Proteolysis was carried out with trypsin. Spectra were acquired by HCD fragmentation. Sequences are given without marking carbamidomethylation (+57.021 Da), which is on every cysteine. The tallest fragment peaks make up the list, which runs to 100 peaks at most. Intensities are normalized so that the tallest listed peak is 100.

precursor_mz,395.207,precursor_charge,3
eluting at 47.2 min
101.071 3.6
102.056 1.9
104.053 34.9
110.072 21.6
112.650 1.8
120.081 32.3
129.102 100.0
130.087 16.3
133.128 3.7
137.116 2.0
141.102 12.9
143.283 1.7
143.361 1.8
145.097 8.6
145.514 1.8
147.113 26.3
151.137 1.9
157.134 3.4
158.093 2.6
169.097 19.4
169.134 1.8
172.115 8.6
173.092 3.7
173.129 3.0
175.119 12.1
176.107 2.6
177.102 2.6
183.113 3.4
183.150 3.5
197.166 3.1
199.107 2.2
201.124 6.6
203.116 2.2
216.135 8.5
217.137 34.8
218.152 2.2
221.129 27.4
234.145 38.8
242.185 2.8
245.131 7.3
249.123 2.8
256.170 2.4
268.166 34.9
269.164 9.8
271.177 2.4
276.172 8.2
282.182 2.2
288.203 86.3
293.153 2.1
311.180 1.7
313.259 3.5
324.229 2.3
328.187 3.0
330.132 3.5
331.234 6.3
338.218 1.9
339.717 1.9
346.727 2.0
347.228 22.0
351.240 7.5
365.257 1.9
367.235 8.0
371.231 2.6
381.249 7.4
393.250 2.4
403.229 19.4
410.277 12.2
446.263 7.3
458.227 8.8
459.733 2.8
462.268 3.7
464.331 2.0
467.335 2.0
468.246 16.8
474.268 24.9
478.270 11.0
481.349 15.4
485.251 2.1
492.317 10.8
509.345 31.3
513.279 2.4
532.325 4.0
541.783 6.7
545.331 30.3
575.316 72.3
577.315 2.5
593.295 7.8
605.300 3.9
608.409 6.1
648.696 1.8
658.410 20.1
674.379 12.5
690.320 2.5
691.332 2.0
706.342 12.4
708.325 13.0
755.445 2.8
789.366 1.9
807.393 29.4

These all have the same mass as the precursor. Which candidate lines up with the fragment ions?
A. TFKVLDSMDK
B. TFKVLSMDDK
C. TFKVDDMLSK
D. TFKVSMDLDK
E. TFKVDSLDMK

C, sequence TFKVDDMLSK. Matched b and y ions: 6 for A, 6 for B, 11 for C, 6 for D and 7 for E.

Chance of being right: 99%
Peak identities: 104.053 (imm M) | 120.081 (imm F) | 129.102 (y1-H2O) | 130.087 (y1-NH3) | 147.113 (y1) | 216.135 (y2-H2O) | 221.129 (a2) | 234.145 (y2) | 249.123 (b2) | 330.132 (int VDD) | 347.228 (y3) | 458.227 (int KVDD) | 459.733 (y8-NH3 2+) | 468.246 (y8 2+) | 478.270 (y4) | 541.783 (y9 2+) | 593.295 (y5) | 690.320 (y6-H2O) | 706.342 (b6) | 708.325 (y6) | 807.393 (y7)